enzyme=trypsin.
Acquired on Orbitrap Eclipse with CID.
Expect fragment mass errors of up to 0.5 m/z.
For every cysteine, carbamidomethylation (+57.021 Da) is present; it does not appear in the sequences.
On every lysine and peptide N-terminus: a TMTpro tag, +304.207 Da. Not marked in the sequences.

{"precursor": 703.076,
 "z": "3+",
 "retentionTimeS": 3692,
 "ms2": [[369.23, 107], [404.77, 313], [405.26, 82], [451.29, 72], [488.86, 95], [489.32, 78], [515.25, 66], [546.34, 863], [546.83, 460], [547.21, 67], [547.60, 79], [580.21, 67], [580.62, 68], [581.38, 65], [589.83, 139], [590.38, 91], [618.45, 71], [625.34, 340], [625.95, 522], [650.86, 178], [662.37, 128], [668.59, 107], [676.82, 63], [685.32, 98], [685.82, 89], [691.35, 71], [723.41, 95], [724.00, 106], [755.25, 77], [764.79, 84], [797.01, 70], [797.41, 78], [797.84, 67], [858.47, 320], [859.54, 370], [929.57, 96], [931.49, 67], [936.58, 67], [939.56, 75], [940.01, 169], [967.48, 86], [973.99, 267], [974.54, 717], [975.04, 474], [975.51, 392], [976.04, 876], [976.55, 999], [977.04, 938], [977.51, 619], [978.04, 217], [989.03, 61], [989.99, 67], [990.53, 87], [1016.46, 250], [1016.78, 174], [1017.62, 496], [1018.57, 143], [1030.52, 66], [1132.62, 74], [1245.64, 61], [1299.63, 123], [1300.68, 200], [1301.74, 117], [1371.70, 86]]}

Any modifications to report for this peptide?
The answer is no.

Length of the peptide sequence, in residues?
15 residues.

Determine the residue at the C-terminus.
R = arginine.

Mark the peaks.
515.25 y5
662.37 y6
858.47 y8
929.57 y9
1016.46 y10
1299.63 y13
685.82 y14(2+)
369.23 b1(2+)
404.77 b2(2+)
976.55 b4
488.86 b4(2+)
546.34 b5(2+)
589.83 b6(2+)
625.34 b7(2+)
723.41 b9(2+)
797.01 b10(2+)
967.48 b14(2+)
676.82 y14-18(2+)

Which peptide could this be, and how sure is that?
KAPADSAPVFGPSVR (99%)